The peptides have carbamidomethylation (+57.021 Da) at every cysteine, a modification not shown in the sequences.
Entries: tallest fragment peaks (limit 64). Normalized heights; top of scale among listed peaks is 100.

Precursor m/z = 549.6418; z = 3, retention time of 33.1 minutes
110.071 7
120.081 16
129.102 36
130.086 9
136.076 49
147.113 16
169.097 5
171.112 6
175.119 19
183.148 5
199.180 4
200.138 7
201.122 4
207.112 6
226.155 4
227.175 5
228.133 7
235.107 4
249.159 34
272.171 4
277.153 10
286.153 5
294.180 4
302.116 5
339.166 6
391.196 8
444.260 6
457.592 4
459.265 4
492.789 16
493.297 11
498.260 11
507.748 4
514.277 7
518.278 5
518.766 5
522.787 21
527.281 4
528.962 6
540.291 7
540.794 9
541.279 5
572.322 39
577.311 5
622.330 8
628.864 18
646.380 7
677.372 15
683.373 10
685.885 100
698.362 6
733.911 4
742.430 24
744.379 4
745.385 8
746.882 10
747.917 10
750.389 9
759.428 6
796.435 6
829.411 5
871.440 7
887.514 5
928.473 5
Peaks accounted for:
- y1+ +R, 175.119
- y8++, 522.787
- y9++ +V, 572.322
- y10++ +I, 628.864
- y11++ +N, 685.885
- y11+++, 457.592
- y12++ +L, 742.430
- b2+ +YL, 277.153
- b3+ +N, 391.196
- y8-NH3++, 514.277
- y11-NH3++, 677.372
- y12-NH3++, 733.911
- a2+, 249.159
- int. LN-CO, 200.138
- int. LN, 228.133
- imm H, 110.071
- imm Y, 136.076
Call: YLNIVHATQLYRR, probability 99%
PTMs: none; Intensity explained: 52%; Observed mass: 1645.904 Da

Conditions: Sample conditions: run type: standard. MS2 fragmentation method: HCD. The peptides are synthetic standards.